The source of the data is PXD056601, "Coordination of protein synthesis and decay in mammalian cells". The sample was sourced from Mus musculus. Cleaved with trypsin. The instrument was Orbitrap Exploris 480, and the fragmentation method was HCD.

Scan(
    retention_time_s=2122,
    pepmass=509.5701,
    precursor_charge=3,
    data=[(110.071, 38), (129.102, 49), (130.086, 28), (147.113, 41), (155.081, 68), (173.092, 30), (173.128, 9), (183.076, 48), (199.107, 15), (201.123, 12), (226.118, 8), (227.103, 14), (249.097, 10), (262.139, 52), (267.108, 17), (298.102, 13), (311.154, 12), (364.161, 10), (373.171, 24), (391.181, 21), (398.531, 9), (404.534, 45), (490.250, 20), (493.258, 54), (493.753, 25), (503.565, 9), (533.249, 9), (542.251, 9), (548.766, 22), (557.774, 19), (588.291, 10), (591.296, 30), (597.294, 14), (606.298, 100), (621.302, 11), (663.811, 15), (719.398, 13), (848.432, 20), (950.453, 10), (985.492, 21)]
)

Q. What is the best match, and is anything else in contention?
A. EADPEHEKTVEDK (confidence 99%)

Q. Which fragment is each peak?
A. 606.298 is y10++, 262.139 is y2+, 129.102 is y1-H2O+, 183.076 is b2-H2O+, 404.534 is y10+++, 147.113 is y1+, 110.071 is imm(H), 173.092 is a2+, 591.296 is y5+, 130.086 is y1-NH3+, 373.171 is y3-H2O+, 548.766 is y9-H2O++, 985.492 is y8+, 391.181 is y3+, 490.250 is y4+, 848.432 is y7+, 557.774 is y9++, 267.108 is internal EH, 663.811 is y11++, 199.107 is internal PE-CO, 227.103 is internal PE, 597.294 is y10-H2O++, 719.398 is y6+, 298.102 is b3-H2O+, 201.123 is internal TV, 621.302 is internal PEHEK, 364.161 is internal PEH, 249.097 is internal EH-H2O, 173.128 is internal TV-CO, 503.565 is precursor-H2O+++